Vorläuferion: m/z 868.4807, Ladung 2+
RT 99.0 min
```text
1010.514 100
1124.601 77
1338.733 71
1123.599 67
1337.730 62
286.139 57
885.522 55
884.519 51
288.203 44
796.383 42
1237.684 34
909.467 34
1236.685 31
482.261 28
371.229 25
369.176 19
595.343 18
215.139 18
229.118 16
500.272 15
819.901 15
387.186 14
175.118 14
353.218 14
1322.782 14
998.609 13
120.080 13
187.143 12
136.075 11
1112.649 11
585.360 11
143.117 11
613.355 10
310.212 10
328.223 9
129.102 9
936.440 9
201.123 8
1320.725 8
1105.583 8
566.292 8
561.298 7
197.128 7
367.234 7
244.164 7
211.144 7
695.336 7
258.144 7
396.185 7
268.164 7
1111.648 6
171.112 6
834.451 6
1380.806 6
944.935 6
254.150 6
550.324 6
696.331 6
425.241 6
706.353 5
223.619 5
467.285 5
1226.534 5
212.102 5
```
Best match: LDGITLLTLTEYDLR [0.99]
Chemical formula: C78H130N18O26; Calculated monoisotopic mass: 1734.9404 Da; Intensity explained: 70%; From protein: Sphingomyelin synthase-related protein 1 (SAMD8, Q96LT4); Position in protein: 39-53; Precursor neutral mass: 1734.947 Da; Residues whose order the peaks leave open: L1-D2, Y12-D13
Annotated peaks: 1010.51 y8, 1124.60 y9+i, 1338.73 y11+i, 1123.60 y9, 1337.73 y11, 286.14 b3, 288.20 y2, 796.38 y6, 1237.68 y10+i, 909.47 y7, 1236.69 y10, 482.26 b5-H2O, 595.34 b6-H2O, 215.14 int IT, 229.12 b2, 500.27 b5, 387.19 int DGIT, 175.12 y1, 187.14 int IT-CO, 136.08 imm(Y), 585.36 a6, 143.12 int GI-CO, 613.36 b6, 310.21 int ITL-H2O, 328.22 int ITL, 201.12 a2, 1105.58 y9-H2O, 566.29 y4, 197.13 int IT-H2O, 695.34 y5, 258.14 a3, 171.11 int GI

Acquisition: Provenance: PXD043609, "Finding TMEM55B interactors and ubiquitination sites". The sample analysed here came from Homo sapiens. Sample details: strain: U2OS; material: cells; genotype: overexpression of TMEM55B-GFP; extract: GFP immunoprecipitation, gel bands. Proteolysis was carried out with trypsin. Tandem mass spectra were obtained on Orbitrap Fusion Lumos by means of HCD fragmentation.